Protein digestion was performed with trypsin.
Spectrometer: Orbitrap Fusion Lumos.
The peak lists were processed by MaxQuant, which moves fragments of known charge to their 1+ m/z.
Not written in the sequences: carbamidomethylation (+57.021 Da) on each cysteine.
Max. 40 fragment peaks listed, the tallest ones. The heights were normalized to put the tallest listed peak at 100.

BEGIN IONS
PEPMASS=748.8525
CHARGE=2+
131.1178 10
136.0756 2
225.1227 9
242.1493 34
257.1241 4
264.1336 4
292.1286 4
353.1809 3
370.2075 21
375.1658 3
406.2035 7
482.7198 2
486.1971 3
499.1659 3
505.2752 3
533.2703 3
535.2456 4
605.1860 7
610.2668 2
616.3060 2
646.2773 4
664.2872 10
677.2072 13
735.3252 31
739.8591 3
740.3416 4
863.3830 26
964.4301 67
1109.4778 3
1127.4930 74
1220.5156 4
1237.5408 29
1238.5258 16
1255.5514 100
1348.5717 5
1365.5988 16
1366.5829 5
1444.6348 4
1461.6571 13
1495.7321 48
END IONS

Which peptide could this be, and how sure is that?
LQQYTQAT(fo)ESSGR
Estimated confidence: very likely

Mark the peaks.
406.2035: y4, 535.2456: y5, 664.2872: y6, 735.3252: y7, 863.3830: y8, 964.4301: y9, 482.7198: y9++, 1127.4930: y10, 1255.5514: y11, 242.1493: b2, 370.2075: b3, 533.2703: b4, 646.2773: y6-H2O, 1109.4778: y10-H2O, 1237.5408: y11-H2O, 1238.5258: y11-NH3, 1365.5988: y12-H2O, 1366.5829: y12-NH3, 225.1227: b2-NH3, 353.1809: b3-NH3, 616.3060: b5-H2O, 505.2752: a4, 740.3416: p-NH3++, 257.1241: internal QQ, 264.1336: internal QY-CO, 292.1286: internal QY, 136.0756: imm Y

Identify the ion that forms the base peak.
The ion y11 gives the peak at m/z 1255.5514; it corresponds to the last 11 residues (QYTQATESSGR), charge 1+.

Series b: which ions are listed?
b2, b3 and b4.

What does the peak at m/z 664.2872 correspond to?
m/z 664.2872: y6, the last 6 residues (TESSGR), charge 1+.